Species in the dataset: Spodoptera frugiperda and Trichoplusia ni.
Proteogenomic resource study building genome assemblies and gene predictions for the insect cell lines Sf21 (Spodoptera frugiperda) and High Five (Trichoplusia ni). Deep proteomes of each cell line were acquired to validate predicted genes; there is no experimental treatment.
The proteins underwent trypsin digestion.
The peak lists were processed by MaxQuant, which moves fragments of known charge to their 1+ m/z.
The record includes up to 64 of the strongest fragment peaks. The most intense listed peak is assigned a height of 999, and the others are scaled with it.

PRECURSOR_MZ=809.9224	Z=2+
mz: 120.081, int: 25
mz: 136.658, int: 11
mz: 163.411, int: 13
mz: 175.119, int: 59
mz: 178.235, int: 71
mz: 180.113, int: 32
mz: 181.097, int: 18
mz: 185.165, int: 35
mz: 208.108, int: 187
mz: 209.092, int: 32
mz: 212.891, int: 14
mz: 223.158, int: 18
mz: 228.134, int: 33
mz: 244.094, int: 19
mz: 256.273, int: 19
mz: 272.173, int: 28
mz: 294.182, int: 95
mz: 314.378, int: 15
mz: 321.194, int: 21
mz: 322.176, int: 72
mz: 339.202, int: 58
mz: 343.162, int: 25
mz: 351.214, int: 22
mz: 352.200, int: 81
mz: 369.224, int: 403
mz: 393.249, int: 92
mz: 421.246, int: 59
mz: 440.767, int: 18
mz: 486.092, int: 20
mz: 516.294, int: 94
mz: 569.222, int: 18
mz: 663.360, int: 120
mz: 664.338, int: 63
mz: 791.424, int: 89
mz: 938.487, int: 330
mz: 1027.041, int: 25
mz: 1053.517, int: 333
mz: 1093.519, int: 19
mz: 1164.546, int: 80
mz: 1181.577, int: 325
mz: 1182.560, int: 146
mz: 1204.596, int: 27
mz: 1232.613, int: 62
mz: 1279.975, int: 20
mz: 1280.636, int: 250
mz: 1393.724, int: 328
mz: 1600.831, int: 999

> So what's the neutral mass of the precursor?
The calculation (m/z − 1.00728) × 2 returns 1617.830 Da.

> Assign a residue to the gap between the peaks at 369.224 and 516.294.
The gap equals 147.070 and corresponds to phenylalanine (F), which has a residue mass of 147.068.

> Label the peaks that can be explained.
{"175.119": "y1", "272.173": "y2", "369.224": "y3", "516.294": "y4", "663.360": "y5", "791.424": "y6", "938.487": "y7", "1053.517": "y8", "1181.577": "y9", "1280.636": "y10", "1393.724": "y11", "339.202": "b3", "351.214": "y3-H2O", "352.200": "y3-NH3", "1164.546": "y9-NH3", "208.108": "b2-H2O", "209.092": "b2-NH3", "321.194": "b3-H2O", "322.176": "b3-NH3", "421.246": "b4-NH3", "664.338": "b6-NH3", "1232.613": "b10-H2O", "228.134": "internal VQ", "244.094": "internal QD", "343.162": "internal VQD", "120.081": "Imm-F"}

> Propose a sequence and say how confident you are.
QPIVQDFQFFPPR [99%]